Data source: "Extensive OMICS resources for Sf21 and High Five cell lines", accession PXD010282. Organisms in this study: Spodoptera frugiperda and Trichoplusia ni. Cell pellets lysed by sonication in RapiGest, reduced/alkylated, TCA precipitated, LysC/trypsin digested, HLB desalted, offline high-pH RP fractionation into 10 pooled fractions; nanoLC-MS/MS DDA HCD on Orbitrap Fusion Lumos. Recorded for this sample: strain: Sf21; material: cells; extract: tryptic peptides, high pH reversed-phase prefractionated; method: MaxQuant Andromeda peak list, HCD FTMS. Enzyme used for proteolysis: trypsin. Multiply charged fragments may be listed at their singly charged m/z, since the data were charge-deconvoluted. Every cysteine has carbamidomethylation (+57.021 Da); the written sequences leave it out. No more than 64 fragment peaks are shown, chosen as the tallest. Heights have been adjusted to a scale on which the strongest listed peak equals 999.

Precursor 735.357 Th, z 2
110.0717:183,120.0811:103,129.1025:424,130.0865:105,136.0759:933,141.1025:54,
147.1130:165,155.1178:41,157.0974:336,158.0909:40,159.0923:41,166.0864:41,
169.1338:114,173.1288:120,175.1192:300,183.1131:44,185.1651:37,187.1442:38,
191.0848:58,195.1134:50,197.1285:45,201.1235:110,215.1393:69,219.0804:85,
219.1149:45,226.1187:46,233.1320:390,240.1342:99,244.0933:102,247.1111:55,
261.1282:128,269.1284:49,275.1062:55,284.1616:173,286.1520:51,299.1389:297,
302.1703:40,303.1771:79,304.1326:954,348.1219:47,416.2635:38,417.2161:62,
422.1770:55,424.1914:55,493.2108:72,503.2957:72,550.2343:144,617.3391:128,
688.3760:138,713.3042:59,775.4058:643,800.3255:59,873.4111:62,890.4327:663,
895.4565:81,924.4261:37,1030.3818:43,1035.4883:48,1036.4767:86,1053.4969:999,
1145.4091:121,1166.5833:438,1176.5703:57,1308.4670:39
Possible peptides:
1) GVM[+15.9949]IYDSANSLQR (near certain)
Monoisotopic mass: 1468.6980 Da
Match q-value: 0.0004
Observed mass: 1468.699 Da
Order not shown by the fragments: G1-V2
Ion assignments: y9+ = 1053.4969 | b3+ = 304.1326 | imm. Y = 136.0759 | y8+ = 890.4327 | y7+ = 775.4058 | y10+ = 1166.5833 | a2+ = 129.1025 | int. M[+15.9949]I-CO = 233.1320 | b2+ = 157.0974 | y1+ = 175.1192 | y6+ = 688.3760 | int. M[+15.9949]I = 261.1282 | y5+ = 617.3391 | int. SL-CO = 173.1288 | int. SL = 201.1235 | b3-CH4SO+ = 240.1342 | y9-NH3+ = 1036.4767 | y2+ = 303.1771 | y4+ = 503.2957 | y8-NH3+ = 873.4111 | b4+ = 417.2161 | int. VM[+15.9949] = 247.1111 | int. M[+15.9949]IY = 424.1914 | y2-NH3+ = 286.1520 | y9-H2O+ = 1035.4883 | int. VM[+15.9949]-CO = 219.1149 | int. SL-H2O = 183.1131 | y1-NH3+ = 158.0909 | y3+ = 416.2635